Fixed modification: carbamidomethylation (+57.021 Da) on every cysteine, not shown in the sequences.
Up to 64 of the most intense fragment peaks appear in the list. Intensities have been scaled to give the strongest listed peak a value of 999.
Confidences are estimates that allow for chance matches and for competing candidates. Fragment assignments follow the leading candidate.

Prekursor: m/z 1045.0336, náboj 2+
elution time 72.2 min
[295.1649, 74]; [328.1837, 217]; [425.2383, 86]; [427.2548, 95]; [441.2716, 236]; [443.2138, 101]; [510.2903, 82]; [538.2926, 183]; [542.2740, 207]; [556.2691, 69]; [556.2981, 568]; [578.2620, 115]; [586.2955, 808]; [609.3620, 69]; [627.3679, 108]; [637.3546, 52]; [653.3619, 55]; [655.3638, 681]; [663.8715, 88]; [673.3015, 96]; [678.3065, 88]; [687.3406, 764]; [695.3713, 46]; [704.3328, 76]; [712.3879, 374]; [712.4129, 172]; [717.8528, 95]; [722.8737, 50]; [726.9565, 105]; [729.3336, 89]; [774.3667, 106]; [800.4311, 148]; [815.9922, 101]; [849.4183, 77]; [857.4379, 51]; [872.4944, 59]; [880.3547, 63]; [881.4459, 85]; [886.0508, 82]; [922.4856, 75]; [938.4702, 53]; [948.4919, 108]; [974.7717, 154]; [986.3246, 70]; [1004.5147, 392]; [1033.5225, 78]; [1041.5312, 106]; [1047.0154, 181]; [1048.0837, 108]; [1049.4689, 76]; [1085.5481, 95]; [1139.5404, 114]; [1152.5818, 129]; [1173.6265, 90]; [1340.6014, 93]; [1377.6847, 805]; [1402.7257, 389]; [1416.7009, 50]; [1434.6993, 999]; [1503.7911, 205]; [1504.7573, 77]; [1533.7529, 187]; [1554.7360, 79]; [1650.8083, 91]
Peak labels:
m/z 586.2955: y6
m/z 687.3406: y7 +T
m/z 800.4311: y8 +I
m/z 1004.5147: y10 +GF
m/z 1377.6847: y13 +PEF
m/z 1434.6993: y14 +G
m/z 717.8528: y14++
m/z 1533.7529: y15 +V
m/z 881.4459: y17++ +LD
m/z 328.1837: b3 +LDV
m/z 441.2716: b4 +L
m/z 556.2981: b5 +D
m/z 655.3638: b6 +V
m/z 712.3879: b7 +G
m/z 938.4702: b9 +PE
m/z 1085.5481: b10 +F
m/z 1402.7257: b13 +GFI
m/z 1503.7911: b14 +T
m/z 1416.7009: y14-H2O
m/z 538.2926: b5-H2O
m/z 637.3546: b6-H2O
m/z 627.3679: a6
m/z 427.2548: int. VLDV
m/z 443.2138: int. DVLD
m/z 578.2620: int. PEFGF
Plausible peptides: {"LDVLDVGPEFGFITPEGGAR": "confident"}
Mods: none | Chemical formula: C95H145N23O30 | Precursor mass error: -0.1 ppm | Intensity explained: 68% | Backbone bonds with an ion: 10 of 19 | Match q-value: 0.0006 | Measured neutral mass: 2088.053 Da | Order not shown by the fragments: L1-V3, P8-E9, G11-F12, P15-R20

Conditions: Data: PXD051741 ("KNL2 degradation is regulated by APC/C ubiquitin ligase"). Organism(s): Arabidopsis thaliana. Recorded for this sample: extract: IgG bead affinity purification, in-gel tryptic digest. Proteolytic enzyme: trypsin. Measured on maXis.